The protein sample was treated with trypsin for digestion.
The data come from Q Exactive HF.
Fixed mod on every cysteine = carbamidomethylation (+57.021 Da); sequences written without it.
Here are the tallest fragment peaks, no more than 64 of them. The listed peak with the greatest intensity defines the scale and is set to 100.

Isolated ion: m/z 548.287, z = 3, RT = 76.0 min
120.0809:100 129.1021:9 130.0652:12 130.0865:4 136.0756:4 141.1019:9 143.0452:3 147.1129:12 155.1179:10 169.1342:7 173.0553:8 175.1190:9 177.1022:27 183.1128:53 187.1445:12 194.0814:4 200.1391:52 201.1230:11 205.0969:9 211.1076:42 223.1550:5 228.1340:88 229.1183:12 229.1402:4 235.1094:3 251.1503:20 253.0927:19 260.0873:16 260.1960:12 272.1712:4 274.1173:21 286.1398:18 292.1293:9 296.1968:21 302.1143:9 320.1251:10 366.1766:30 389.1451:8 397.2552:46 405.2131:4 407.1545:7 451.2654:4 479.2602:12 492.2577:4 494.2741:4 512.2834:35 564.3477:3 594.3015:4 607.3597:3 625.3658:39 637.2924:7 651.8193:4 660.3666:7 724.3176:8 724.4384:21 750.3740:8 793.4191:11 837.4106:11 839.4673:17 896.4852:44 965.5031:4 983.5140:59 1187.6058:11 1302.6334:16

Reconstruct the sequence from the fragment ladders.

The precursor at m/z 548.287 with charge 3+ has a neutral mass of 1641.839 Da.

Reading from the C-terminal end, the y series starts at water plus a proton (19.018):
y1 147.1129: +128.0951 = K
y2 260.1960: +113.0831 = L/I
y3 397.2552: +137.0592 = H
y4 512.2834: +115.0282 = D
y5 625.3658: +113.0824 = L/I
y6 724.4384: +99.0726 = V
y7 839.4673: +115.0289 = D
y8 896.4852: +57.0179 = G
y9 983.5140: +87.0288 = S
y11 1187.6058: +204.0918 = a gap that may be F + G (this step gives no order)
y12 1302.6334: +115.0276 = D
From: last y ion; to: whole peptide (MH+); difference: 340.21 = residues left unassigned

These steps get as far as {340.21}D{204.0918}SGDVLDHLK, leaving the gaps open. Mass does not tell L from I, so L stands for either.

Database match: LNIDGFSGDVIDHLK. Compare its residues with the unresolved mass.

The gap of 340.21 is LNI, calculated 340.211.
The gap of 204.0918 is GF, calculated 204.090.
Whole peptide: calculated 1641.836 Da, measured 1641.839.

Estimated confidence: secure, 99%
Fragment annotation: 120.0809 immonium F | 129.1021 y1-H2O | 130.0865 y1-NH3 | 147.1129 y1 | 173.0553 DG internal | 177.1022 GF-CO internal | 200.1391 a2 | 201.1230 ID-CO internal | 205.0969 GF internal | 211.1076 b2-NH3 | 223.1550 HL-CO internal | 228.1340 b2 | 229.1183 ID internal | 235.1094 FS internal | 251.1503 HL internal | 253.0927 DH internal | 260.0873 SGD internal | 260.1960 y2 | 274.1173 GFS-H2O internal | 286.1398 IDG internal | 292.1293 GFS internal | 320.1251 DGF internal | 366.1766 IDH internal | 397.2552 y3 | 407.1545 DGFS internal | 479.2602 IDHL internal | 492.2577 y9(2+) | 494.2741 y4-H2O | 512.2834 y4 | 594.3015 y11(2+) | 607.3597 y5-H2O | 625.3658 y5 | 651.8193 y12(2+) | 724.4384 y6 | 839.4673 y7 | 896.4852 y8 | 965.5031 y9-H2O | 983.5140 y9 | 1187.6058 y11 | 1302.6334 y12